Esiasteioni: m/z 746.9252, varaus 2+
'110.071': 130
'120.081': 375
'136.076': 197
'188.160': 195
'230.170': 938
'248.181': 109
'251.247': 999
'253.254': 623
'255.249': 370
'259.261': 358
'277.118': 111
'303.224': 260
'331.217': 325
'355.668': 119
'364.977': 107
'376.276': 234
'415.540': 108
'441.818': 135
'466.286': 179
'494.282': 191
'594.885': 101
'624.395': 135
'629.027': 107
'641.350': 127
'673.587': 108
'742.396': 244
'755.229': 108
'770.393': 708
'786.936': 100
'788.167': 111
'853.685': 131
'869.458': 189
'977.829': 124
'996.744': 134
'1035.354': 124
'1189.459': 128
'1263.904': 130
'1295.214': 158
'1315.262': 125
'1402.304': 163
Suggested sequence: [+229.1629]-TYFEVFTK[+229.1629], probability 98%
PTMs: a TMT 6/10/11-plex tag on the N-terminus and a TMT 6/10/11-plex tag on K8
Formula: C67[13C]8H111N11[15N]2O18
Precursor mass error: -1.4 ppm
Intensity explained: 44%
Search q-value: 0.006
Observed mass: 1491.836 Da
Order not shown by the fragments: F6-T7
Annotation: y1 376.276 | y3 624.395 | b1 331.217 | b2 494.282 | b3 641.350 | b4 770.393 | b5 869.458 | a1 303.224 | a2 466.286 | a4 742.396 | immonium F 120.081 | immonium Y 136.076 | intact tag 230.170

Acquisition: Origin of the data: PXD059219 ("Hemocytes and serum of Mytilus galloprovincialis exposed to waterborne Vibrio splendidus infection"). The specimen is from Mytilus galloprovincialis. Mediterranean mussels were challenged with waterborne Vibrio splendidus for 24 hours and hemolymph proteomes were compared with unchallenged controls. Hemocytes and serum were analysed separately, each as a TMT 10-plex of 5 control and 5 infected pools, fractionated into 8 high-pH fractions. Hemolymph pools centrifuged into hemocytes and serum; urea/thiourea/CHAPS lysis, acetone precipitation, TCEP/IAA, trypsin digestion; TMT-10plex labelling (5 control, 5 infected), high-pH reversed-phase fractionation into 8 fractions; nanoLC-MS/MS on LTQ-Orbitrap Elite. Sample conditions: run type: fraction series; material: hemocytes; tmt mix: 5 control and 5 Vibrio splendidus infected pools; fraction: high pH fraction 8. Protease used: trypsin. Acquired on LTQ Orbitrap Elite.